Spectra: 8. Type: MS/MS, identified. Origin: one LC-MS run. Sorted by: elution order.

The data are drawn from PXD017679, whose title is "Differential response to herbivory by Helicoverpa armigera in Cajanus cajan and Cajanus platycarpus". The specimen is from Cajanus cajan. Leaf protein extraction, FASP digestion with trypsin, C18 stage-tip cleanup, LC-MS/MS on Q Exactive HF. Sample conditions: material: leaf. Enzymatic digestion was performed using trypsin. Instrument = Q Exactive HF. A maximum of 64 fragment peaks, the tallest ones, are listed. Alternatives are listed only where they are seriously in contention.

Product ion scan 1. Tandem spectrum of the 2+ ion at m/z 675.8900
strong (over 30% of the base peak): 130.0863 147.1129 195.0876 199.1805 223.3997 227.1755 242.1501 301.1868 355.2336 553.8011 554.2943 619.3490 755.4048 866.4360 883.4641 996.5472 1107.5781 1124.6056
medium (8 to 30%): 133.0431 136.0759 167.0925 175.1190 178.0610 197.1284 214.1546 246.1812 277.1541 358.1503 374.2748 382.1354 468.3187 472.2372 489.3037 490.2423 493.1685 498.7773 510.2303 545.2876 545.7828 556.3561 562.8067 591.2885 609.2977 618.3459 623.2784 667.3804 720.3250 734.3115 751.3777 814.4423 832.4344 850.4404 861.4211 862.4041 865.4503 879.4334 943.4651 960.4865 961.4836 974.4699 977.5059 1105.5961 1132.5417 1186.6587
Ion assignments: 147.1129 -> y1 | 246.1812 -> y2 | 374.2748 -> y3 | 489.3037 -> y4 | 618.3459 -> y5 | 755.4048 -> y6 | 883.4641 -> y7 | 996.5472 -> y8 | 498.7773 -> y8++ | 1124.6056 -> y9 | 562.8067 -> y9++ | 619.3490 -> y10++ | 227.1755 -> b2 | 355.2336 -> b3 | 468.3187 -> b4 | 977.5059 -> b8 | 1105.5961 -> b9 | 130.0863 -> y1-NH3 | 865.4503 -> y7-H2O | 866.4360 -> y7-NH3 | 1107.5781 -> y9-NH3 | 553.8011 -> y9-H2O++ | 554.2943 -> y9-NH3++ | 960.4865 -> b8-NH3 | 1186.6587 -> b10-H2O | 199.1805 -> a2 | 667.3804 -> precursor-NH3++ | 214.1546 -> int LQ-CO | 242.1501 -> int LQ | 382.1354 -> int HED | 472.2372 -> int EDKV | 510.2303 -> int HEDK | 961.4836 -> b8-NH3 iso1
Top candidate: LLQLQHEDKVK
Estimated confidence: 99%
Error: -0.9 ppm | Species: Cajanus cajan | Observed mass: 1349.765 Da

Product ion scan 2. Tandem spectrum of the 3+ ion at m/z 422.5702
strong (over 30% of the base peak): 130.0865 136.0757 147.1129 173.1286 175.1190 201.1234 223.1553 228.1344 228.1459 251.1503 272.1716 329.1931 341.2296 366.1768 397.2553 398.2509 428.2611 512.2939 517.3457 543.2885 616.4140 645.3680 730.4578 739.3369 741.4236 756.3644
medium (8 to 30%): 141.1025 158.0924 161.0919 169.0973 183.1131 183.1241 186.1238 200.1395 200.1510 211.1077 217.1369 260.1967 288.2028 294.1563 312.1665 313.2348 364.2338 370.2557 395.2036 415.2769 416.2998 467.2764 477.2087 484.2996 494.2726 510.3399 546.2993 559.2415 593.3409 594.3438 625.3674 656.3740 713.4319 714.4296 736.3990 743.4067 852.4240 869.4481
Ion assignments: 147.1129 -> y1 | 260.1967 -> y2 | 397.2553 -> y3 | 510.3399 -> y4 | 625.3674 -> y5 | 228.1459 -> b2 | 341.2296 -> b3 | 398.2509 -> b4 | 512.2939 -> b5 | 756.3644 -> b7 | 869.4481 -> b8 | 130.0865 -> y1-NH3 | 736.3990 -> y6-H2O | 546.2993 -> y10-H2O++ | 312.1665 -> b6-H2O++ | 739.3369 -> b7-NH3 | 852.4240 -> b8-NH3 | 200.1510 -> a2 | 313.2348 -> a3 | 370.2557 -> a4 | 484.2996 -> a5 | 364.2338 -> int LHI | 366.1768 -> int DLH
Top candidate: RALGNEDLHIK
Estimated confidence: 99%
Error: -0.0 ppm | Species: Cajanus cajan | Observed mass: 1264.689 Da
Apparently also in the isolation window: TSIDVGPR (2+, m/z 422.73): 175.1190 -> y1 | 272.1716 -> y2 | 329.1931 -> y3 | 428.2611 -> y4 | 543.2885 -> y5 | 656.3740 -> y6 | 743.4067 -> y7

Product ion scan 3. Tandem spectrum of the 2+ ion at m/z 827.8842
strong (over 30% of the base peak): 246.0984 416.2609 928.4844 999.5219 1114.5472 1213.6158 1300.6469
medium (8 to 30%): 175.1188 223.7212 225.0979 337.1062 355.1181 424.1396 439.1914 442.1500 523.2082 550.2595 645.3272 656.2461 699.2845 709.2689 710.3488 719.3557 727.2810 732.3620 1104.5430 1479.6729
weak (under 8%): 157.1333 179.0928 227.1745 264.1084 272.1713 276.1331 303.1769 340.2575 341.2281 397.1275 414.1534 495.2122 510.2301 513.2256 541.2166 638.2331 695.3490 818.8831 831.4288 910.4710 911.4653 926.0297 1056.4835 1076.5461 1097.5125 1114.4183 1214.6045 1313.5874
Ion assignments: 175.1188 -> y1 | 303.1769 -> y3 | 416.2609 -> y4 | 645.3272 -> y7 | 732.3620 -> y8 | 831.4288 -> y9 | 928.4844 -> y10 | 999.5219 -> y11 | 1114.5472 -> y12 | 1213.6158 -> y13 | 1300.6469 -> y14 | 719.3557 -> y15++ | 355.1181 -> b3 | 442.1500 -> b4 | 541.2166 -> b5 | 656.2461 -> b6 | 727.2810 -> b7 | 910.4710 -> y10-H2O | 911.4653 -> y10-NH3 | 1097.5125 -> y12-NH3 | 710.3488 -> y15-H2O++ | 337.1062 -> b3-H2O | 424.1396 -> b4-H2O | 523.2082 -> b5-H2O | 638.2331 -> b6-H2O | 709.2689 -> b7-H2O | 414.1534 -> a4 | 513.2256 -> a5 | 699.2845 -> a7 | 818.8831 -> precursor-H2O++ | 225.0979 -> int HS | 439.1914 -> int HSVD
Top candidate: GC(cam)HSVDAPVSGGDLGAR
Estimated confidence: 99%
Error: +0.6 ppm | Species: Cajanus cajan | Observed mass: 1653.754 Da

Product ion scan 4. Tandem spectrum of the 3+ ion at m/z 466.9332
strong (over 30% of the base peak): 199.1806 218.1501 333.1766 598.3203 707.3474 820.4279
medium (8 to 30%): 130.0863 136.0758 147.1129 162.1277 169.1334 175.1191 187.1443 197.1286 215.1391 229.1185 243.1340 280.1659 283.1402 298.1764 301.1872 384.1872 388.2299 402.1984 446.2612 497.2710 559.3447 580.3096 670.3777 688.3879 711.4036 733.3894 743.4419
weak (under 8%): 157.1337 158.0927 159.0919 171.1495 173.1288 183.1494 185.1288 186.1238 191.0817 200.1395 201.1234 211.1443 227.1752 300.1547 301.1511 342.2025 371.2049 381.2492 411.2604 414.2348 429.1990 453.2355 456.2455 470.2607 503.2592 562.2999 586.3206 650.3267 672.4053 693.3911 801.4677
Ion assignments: 147.1129 -> y1 | 218.1501 -> y2 | 333.1766 -> y3 | 446.2612 -> y4 | 559.3447 -> y5 | 688.3879 -> y6 | 801.4677 -> y7 | 301.1511 -> b3 | 497.2710 -> b5 | 598.3203 -> b6 | 711.4036 -> b7 | 130.0863 -> y1-NH3 | 200.1395 -> y2-H2O | 201.1234 -> y2-NH3 | 670.3777 -> y6-H2O | 283.1402 -> b3-H2O | 580.3096 -> b6-H2O | 693.3911 -> b7-H2O | 280.1659 -> int PVT-H2O | 298.1764 -> int PVT | 300.1547 -> int IDA | 342.2025 -> int LID | 411.2604 -> int PVTI
Top candidate: DGKPVTIELIDAK
Estimated confidence: 99%
Error: +0.8 ppm | Species: Cajanus cajan | Observed mass: 1397.778 Da
Apparently also in the isolation window: IIGFDNVR (2+, m/z 467.26): 175.1191 -> y1 | 227.1752 -> b2 | 388.2299 -> y3 | 503.2592 -> y4 | 650.3267 -> y5 | 707.3474 -> y6 | 820.4279 -> y7

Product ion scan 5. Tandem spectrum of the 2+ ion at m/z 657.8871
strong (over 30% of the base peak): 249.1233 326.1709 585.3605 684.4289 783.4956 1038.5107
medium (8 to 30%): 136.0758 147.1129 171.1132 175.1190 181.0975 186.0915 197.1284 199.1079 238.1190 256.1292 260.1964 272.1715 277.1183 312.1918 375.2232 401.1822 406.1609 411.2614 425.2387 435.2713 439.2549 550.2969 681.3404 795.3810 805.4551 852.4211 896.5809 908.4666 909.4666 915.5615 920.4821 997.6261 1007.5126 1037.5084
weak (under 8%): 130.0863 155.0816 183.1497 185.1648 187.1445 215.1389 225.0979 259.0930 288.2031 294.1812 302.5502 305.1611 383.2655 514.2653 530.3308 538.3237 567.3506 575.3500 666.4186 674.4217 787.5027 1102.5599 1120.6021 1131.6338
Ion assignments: 147.1129 -> y1 | 260.1964 -> y2 | 375.2232 -> y3 | 585.3605 -> y5 | 684.4289 -> y6 | 783.4956 -> y7 | 896.5809 -> y8 | 997.6261 -> y9 | 130.0863 -> y1-NH3 | 567.3506 -> y5-H2O | 666.4186 -> y6-H2O | 401.1822 -> b4-H2O | 514.2653 -> b5-H2O | 238.1190 -> int GPT-H2O | 256.1292 -> int GPT | 294.1812 -> int PTL-H2O | 312.1918 -> int PTL | 326.1709 -> int PID | 411.2614 -> int PTLV | 425.2387 -> int VPID | 439.2549 -> int PIDL | 136.0758 -> imm Y
Top candidate: YGPTLVVPIDLK
Estimated confidence: 99%
Error: +0.1 ppm | Species: Cajanus cajan | Observed mass: 1313.760 Da
Apparently also in the isolation window: FEELNMDLFR (2+, m/z 657.31): 175.1190 -> y1 | 277.1183 -> b2 | 406.1609 -> b3 | 435.2713 -> y3 | 550.2969 -> y4 | 681.3404 -> y5 | 795.3810 -> y6 | 908.4666 -> y7 | 1037.5084 -> y8

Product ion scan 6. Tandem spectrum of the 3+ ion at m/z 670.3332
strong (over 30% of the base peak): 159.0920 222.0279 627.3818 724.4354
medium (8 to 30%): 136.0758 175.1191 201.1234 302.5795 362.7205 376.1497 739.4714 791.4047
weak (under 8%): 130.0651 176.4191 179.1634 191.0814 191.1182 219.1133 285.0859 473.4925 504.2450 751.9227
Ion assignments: 175.1191 -> y1 | 627.3818 -> y5 | 724.4354 -> y6 | 362.7205 -> y6++ | 219.1133 -> b2 | 191.1182 -> a2 | 376.1497 -> int PYD | 136.0758 -> imm Y | 159.0920 -> imm W
Top candidate: FAAPYDGVYWDPPLLER
Estimated confidence: 90%
Error: +2.3 ppm | Species: Cajanus cajan | Observed mass: 2007.978 Da

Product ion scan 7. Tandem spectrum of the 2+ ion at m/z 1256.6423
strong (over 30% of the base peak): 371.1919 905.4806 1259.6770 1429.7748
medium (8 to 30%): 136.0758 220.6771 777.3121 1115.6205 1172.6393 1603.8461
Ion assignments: 905.4806 -> y8 | 1115.6205 -> y10 | 1172.6393 -> y11 | 1259.6770 -> y12 | 1429.7748 -> y14 | 1603.8461 -> y16 | 371.1919 -> b3 | 136.0758 -> imm Y
Top candidate: LEQLYFDSSGISGPIPSTFANLR
Estimated confidence: 90%
Error: +2.2 ppm | Species: Cajanus cajan | Observed mass: 2511.270 Da

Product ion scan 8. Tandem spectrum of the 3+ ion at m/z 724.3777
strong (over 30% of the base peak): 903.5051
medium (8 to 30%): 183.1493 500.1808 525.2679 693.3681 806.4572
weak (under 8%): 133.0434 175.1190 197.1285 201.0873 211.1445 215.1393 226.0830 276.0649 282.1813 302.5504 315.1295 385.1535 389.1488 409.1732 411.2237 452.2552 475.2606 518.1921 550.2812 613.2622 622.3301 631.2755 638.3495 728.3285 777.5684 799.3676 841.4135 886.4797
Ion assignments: 175.1190 -> y1 | 475.2606 -> y4 | 622.3301 -> y5 | 693.3681 -> y6 | 806.4572 -> y7 | 903.5051 -> y8 | 452.2552 -> y8++ | 518.1921 -> b4 | 631.2755 -> b5 | 728.3285 -> b6 | 841.4135 -> b7 | 886.4797 -> y8-NH3 | 385.1535 -> b3-H2O | 500.1808 -> b4-H2O | 613.2622 -> b5-H2O | 215.1393 -> a2 | 183.1493 -> int LP-CO | 201.0873 -> int AE | 211.1445 -> int LP | 276.0649 -> int C(cam)D | 282.1813 -> int PLA | 315.1295 -> int AEN | 389.1488 -> int LC(cam)D | 411.2237 -> int PLAE | 525.2679 -> int PLAEN | 638.3495 -> int PLAENI | 133.0434 -> imm C(cam)
Top candidate: ELC(cam)DLPLAENIPIAFNSVR
Estimated confidence: 99%
Error: +0.9 ppm | Species: Cajanus cajan | Observed mass: 2170.111 Da